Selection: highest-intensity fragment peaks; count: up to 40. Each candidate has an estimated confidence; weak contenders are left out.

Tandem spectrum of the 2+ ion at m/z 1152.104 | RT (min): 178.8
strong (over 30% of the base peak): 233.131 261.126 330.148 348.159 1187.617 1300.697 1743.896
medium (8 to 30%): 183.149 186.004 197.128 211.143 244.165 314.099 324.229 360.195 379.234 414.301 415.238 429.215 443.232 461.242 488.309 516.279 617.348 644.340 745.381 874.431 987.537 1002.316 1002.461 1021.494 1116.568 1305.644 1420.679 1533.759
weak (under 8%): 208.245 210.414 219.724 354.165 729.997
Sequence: M(ox)LSIVPLLN(deam)GGGLFETGAGGSAPK
How sure: 99%
Mods: oxidation on M1 and deamidation on N9
Molecular formula: C102H167N25O33S
Bond coverage: 13 of 23
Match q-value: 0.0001
Taxon: Chlorobaculum tepidum
Annotated peaks:
y2 +PK 244.165
y6 516.279
y8 +GA 644.340
y9 +T 745.381
y10 +E 874.431
y11 +F 1021.494
y15 1305.644
y16 +N(deam) 1420.679
y17 +L 1533.759
y19 +PL 1743.896
b2 +M(ox)L 261.126
b3 +S 348.159
b4 +I 461.242
y12-H2O 1116.568
b2-CH4SO 197.128
b3-H2O 330.148
b4-H2O 443.232
a2 233.131
PL-CO internal 183.149
PL internal 211.143
PLL internal 324.229

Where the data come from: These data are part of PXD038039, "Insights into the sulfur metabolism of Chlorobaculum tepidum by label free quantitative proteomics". The sample derives from Chlorobaculum tepidum TLS. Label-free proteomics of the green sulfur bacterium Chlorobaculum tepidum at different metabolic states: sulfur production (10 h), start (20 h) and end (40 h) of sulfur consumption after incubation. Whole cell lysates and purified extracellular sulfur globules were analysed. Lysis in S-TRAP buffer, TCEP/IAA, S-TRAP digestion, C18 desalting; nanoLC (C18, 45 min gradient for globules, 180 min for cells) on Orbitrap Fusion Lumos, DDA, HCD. Sample details: material: whole cell lysate; time: 40 hours post incubation. Proteins were subjected to digestion with trypsin. The peptide ions were fragmented by HCD.